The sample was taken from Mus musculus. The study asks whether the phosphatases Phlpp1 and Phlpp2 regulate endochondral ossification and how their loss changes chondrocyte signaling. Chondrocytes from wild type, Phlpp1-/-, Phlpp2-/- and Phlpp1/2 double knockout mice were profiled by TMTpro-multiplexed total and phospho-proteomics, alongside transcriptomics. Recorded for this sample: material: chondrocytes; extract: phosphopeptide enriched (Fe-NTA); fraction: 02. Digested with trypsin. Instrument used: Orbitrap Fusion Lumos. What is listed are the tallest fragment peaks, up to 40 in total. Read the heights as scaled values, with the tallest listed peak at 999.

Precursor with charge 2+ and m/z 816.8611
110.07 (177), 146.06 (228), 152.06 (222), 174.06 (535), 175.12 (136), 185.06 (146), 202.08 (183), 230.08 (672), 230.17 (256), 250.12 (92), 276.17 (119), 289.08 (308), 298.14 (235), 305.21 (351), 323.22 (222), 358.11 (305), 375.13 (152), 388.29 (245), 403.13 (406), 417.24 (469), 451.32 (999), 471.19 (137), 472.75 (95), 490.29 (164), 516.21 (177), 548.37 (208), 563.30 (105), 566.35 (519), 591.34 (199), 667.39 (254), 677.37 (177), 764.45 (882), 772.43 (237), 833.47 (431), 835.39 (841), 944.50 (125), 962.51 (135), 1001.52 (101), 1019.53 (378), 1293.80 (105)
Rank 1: (+42.01)-MDNLGES(+79.97)PTDK(+304.21)
Confidence in the match: 99%
Elemental formula: C58[13C]7H107N14[15N]2O28PS; Monoisotopic mass: 1631.7075 Da; Error: +0.1 ppm; Bonds covered: 8 of 10; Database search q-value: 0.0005; Taxon: Mus musculus; Measured neutral mass: 1631.708 Da; Residues the ladder does not order: G5-S7
Annotated peaks:
m/z 451.32: y1
m/z 566.35: y2
m/z 667.39: y3
m/z 764.45: y4
m/z 174.06: b1
m/z 289.08: b2
m/z 403.13: b3
m/z 516.21: b4
m/z 833.47: y5-H3PO4
m/z 417.24: y5-H3PO4++
m/z 962.51: y6-H3PO4
m/z 1019.53: y7-H3PO4
m/z 146.06: a1
m/z 375.13: a3
m/z 202.08: internal DN-CO
m/z 230.08: internal DN
m/z 305.21: cleaved tag